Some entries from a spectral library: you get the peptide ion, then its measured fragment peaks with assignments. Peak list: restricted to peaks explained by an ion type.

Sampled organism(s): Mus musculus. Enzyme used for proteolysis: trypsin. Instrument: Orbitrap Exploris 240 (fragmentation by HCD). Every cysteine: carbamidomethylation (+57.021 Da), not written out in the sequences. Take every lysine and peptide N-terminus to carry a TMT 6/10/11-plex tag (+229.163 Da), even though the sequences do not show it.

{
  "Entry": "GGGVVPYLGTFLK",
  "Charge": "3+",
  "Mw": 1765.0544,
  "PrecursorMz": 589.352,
  "moz": [120.0791,136.0737,171.1102,230.1664,233.1249,261.1194,374.2006,376.2700,401.2289,472.3007,489.3522,500.2953,571.3677,599.3622,636.4184,696.4117,737.4639,776.4741,794.4840,831.4771,859.4728,889.5522,907.5665],
  "rel": [0.166,0.034,0.019,0.177,0.199,0.149,0.021,0.406,0.111,0.244,0.371,0.616,0.155,1.000,0.157,0.044,0.055,0.072,0.204,0.092,0.220,0.019,0.054],
  "assignment": ["imm(F)","imm(Y)","internal LG","whole tag","internal PY-CO","internal PY","internal PYL","y1","b3","a4","y2","b4","a5","b5","y3","b6","y4","y5-H2O","y5","a7","b7","y6-H2O","y6"]
}
Estimated confidence: 0.99